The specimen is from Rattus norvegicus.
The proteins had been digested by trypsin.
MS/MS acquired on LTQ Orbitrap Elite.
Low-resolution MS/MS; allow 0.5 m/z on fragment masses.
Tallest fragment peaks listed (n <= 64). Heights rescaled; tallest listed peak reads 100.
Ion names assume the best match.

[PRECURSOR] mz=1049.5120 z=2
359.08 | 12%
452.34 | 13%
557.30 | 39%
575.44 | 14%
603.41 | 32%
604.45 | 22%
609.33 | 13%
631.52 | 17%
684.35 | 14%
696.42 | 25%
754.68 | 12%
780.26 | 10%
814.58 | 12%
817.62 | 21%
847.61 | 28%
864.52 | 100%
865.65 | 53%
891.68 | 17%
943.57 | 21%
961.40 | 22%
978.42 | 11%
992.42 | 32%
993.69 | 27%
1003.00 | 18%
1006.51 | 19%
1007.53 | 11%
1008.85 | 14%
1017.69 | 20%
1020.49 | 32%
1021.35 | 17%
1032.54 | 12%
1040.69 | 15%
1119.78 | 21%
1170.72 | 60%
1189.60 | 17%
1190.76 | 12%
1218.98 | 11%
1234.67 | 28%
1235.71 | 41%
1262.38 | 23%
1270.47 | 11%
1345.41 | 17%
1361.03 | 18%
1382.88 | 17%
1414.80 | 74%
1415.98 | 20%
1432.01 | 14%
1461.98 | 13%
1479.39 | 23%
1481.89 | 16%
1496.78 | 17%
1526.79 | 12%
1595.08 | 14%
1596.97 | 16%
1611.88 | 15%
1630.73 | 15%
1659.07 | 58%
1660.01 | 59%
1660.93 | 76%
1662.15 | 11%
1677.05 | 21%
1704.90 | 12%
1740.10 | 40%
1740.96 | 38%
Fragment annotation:
- y5, 603.41
- y8 +SSS, 864.52
- y11 +PID, 1189.60
- y13 +PQ, 1414.80
- y15 +PM(ox), 1659.07
- y18++ +VPK, 992.42
- b6, 684.35
- b9 +PQP, 1006.51
- b10 +I, 1119.78
- b11 +D, 1234.67
- b16, 1740.10
- b8-H2O, 891.68
- precursor-H2O++, 1040.69
- y8 isotope, 865.65
- b9 isotope, 1007.53
- y11 isotope, 1190.76
- y13 isotope, 1415.98
- y15 isotope, 1660.01
- b16 isotope, 1740.96
Plausible peptides:
- DVPKPM(ox)PQPIDSSSPFPKD (fairly confident, 95%)
Chemical formula: C93H144N22O31S | Monoisotopic mass: 2097.0089 Da | Explained intensity: 42% | Bonds covered: 9 of 18 | Termini: one end was not made by the enzyme | Order taken from the database: V2-K4, P5-M6, P7-Q8, P15-F16, P17-D19